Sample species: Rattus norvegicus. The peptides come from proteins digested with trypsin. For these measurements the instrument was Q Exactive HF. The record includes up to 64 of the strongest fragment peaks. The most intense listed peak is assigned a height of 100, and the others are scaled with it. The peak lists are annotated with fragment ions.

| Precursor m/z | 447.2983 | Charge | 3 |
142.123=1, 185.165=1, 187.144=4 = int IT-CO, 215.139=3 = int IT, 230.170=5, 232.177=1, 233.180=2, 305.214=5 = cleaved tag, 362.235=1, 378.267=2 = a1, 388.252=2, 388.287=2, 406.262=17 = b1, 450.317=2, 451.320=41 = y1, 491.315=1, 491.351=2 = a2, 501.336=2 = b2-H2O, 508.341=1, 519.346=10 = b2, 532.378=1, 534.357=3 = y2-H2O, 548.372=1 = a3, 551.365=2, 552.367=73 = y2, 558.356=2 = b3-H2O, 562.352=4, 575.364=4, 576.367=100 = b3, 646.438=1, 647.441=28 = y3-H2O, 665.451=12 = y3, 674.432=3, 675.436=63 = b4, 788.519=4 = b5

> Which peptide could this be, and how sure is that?
[TMTpro]-TIGVITK[TMTpro], probability 90%; or [TMTpro]-TLGVITK[TMTpro], probability 5%
Mass alone cannot separate the I and L versions.

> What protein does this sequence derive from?
Dynamin-1 (Dnm1, P21575), residues 200 to 206 (shared; other genes: 3).